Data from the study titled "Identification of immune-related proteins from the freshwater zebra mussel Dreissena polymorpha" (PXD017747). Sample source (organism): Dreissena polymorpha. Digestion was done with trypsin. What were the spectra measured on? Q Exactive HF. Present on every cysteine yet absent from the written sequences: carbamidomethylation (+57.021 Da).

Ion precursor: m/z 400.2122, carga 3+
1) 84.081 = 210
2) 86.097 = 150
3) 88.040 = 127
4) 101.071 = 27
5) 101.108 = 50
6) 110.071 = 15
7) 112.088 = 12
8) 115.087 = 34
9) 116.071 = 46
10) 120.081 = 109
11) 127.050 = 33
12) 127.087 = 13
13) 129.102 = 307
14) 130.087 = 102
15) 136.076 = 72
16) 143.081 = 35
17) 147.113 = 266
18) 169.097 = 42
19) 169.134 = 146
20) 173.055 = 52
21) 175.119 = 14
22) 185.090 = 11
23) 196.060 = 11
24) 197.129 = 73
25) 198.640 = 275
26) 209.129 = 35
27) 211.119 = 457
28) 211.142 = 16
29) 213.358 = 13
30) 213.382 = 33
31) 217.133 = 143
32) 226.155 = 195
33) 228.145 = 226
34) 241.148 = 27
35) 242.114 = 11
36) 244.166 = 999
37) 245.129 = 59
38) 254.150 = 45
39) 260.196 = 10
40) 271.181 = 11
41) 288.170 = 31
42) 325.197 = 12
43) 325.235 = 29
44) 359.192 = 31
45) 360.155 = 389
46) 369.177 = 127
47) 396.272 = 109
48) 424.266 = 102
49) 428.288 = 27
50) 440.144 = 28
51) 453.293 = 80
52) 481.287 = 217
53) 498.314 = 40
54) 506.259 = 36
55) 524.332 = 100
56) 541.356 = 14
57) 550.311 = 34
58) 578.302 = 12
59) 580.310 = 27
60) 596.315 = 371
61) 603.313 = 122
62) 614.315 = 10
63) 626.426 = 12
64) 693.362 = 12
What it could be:
  ARPVGDPFDPK [99%]
Mods: none; Calculated monoisotopic mass: 1197.6142 Da; Precursor error: +0.5 ppm; Share of listed intensity explained: 81%; Source protein: Omega-crystallin (DPMN_143512, A0A9D4GGH5); Location: 324-334; Precursor neutral mass: 1197.615 Da; Stretches of unproven order: A1-R2
Ion assignments: y1 at 147.113, y2 at 244.166, y3 at 359.192, y4 at 506.259, y5 at 603.313, b2 at 228.145, b3 at 325.197, b4 at 424.266, b5 at 481.287, b5^2 at 241.148, b6 at 596.315, b7 at 693.362, y1-H2O at 129.102, y1-NH3 at 130.087, y2-H2O at 226.155, b2-NH3 at 211.119, b6-H2O at 578.302, a4 at 396.272, a5 at 453.293, int PV-CO at 169.134, int GD at 173.055, int PV at 197.129, int PF-CO at 217.133, int PF at 245.129, int PVG at 254.150, int DPF at 360.155, int PVGD at 369.177, immonium K-NH3 at 84.081, immonium D at 88.040, immonium K at 101.108, immonium R-NH3 at 112.088, immonium F at 120.081